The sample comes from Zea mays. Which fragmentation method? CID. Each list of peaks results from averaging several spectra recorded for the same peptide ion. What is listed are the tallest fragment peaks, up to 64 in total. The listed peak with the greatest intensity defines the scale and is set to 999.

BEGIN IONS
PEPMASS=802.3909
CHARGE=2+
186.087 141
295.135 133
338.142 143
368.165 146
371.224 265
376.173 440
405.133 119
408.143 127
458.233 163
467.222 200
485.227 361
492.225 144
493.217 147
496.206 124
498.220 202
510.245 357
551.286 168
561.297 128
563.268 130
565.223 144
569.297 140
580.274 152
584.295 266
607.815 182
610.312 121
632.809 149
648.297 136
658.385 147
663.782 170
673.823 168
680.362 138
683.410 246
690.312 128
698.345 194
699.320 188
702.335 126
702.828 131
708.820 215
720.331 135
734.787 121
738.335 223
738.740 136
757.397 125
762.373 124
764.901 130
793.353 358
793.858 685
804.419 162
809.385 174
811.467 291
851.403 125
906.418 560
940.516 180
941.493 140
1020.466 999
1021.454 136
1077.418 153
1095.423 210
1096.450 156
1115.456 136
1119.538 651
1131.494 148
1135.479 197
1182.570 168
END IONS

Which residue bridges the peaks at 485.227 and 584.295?
The residue matching the gap of 99.068 is valine (V), residue mass 99.068.

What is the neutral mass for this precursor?
With 1.00728 as the proton mass, (m/z − 1.00728) × 2 = 1602.767 Da.

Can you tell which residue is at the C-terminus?
R (arginine).

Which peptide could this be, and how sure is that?
EAGQVVNPALESM[Oxidation]SR
Probability: 99%

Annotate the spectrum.
496.21 y4, 738.34 y6, 809.39 y7, 906.42 y8, 1020.47 y9, 1119.54 y10, 673.82 y12^2+, 702.34 y13^2+, 485.23 b5, 584.30 b6, 698.35 b7, 720.33 y6-18, 551.29 y10-18^2+, 368.17 b4-18, 467.22 b5-18, 793.35 prec-18^2+, 793.86 prec-17^2+, 702.83 y13^2+ isotope, 1021.45 y9 isotope

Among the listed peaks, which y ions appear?
y4, y6, y7, y8, y9, y10, y12 and y13.

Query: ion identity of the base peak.
The peak at m/z 1020.466 is the ion y9, which here means the last 9 residues (NPALESMSR), charge 1+.

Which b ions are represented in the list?
b5, b6 and b7.